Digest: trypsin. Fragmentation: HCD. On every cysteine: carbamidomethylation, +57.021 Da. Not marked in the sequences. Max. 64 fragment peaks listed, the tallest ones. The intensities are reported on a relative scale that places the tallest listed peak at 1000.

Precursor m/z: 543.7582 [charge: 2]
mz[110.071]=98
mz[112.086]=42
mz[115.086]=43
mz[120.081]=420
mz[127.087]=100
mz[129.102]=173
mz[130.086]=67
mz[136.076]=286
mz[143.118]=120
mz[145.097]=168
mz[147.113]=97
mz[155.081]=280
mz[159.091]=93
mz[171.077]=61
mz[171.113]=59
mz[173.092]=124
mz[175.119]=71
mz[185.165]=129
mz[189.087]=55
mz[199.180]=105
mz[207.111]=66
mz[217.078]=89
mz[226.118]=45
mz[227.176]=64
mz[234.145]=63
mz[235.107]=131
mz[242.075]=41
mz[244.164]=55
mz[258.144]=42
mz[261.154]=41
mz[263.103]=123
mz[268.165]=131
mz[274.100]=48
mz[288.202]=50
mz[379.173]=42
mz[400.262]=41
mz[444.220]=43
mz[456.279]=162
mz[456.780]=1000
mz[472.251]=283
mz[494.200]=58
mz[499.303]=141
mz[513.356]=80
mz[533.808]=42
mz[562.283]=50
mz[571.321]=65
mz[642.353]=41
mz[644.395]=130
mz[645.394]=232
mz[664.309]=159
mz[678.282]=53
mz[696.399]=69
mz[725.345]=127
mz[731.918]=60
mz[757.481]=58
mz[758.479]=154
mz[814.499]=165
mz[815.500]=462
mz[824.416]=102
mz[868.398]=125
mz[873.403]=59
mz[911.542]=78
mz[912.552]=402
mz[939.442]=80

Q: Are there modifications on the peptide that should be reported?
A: No, nothing to report.

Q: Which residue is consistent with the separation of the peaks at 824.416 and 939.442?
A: gap=115.026; residue=aspartate (D); residue mass=115.027

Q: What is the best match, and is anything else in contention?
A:
1) FDVYNVDSK | confident

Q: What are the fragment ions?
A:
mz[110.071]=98 ?
mz[112.086]=42 ?
mz[115.086]=43 ?
mz[120.081]=420 imm(F)
mz[127.087]=100 ?
mz[129.102]=173 y1-H2O
mz[130.086]=67 y1-NH3
mz[136.076]=286 imm(Y)
mz[143.118]=120 ?
mz[145.097]=168 ?
mz[147.113]=97 y1
mz[155.081]=280 ?
mz[159.091]=93 ?
mz[171.077]=61 ?
mz[171.113]=59 ?
mz[173.092]=124 ?
mz[175.119]=71 ?
mz[185.165]=129 ?
mz[189.087]=55 ?
mz[199.180]=105 ?
mz[207.111]=66 ?
mz[217.078]=89 ?
mz[226.118]=45 ?
mz[227.176]=64 ?
mz[234.145]=63 y2
mz[235.107]=131 a2
mz[242.075]=41 ?
mz[244.164]=55 ?
mz[258.144]=42 ?
mz[261.154]=41 ?
mz[263.103]=123 b2
mz[268.165]=131 ?
mz[274.100]=48 ?
mz[288.202]=50 ?
mz[379.173]=42 ?
mz[400.262]=41 ?
mz[444.220]=43 ?
mz[456.279]=162 ?
mz[456.780]=1000 ?
mz[472.251]=283 ?
mz[494.200]=58 ?
mz[499.303]=141 ?
mz[513.356]=80 ?
mz[533.808]=42 ?
mz[562.283]=50 y5
mz[571.321]=65 ?
mz[642.353]=41 ?
mz[644.395]=130 ?
mz[645.394]=232 ?
mz[664.309]=159 ?
mz[678.282]=53 ?
mz[696.399]=69 ?
mz[725.345]=127 y6
mz[731.918]=60 ?
mz[757.481]=58 ?
mz[758.479]=154 ?
mz[814.499]=165 ?
mz[815.500]=462 ?
mz[824.416]=102 y7
mz[868.398]=125 ?
mz[873.403]=59 ?
mz[911.542]=78 ?
mz[912.552]=402 ?
mz[939.442]=80 y8

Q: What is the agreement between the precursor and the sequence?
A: A theoretical m/z of 543.7587 puts the error at -1.0 ppm.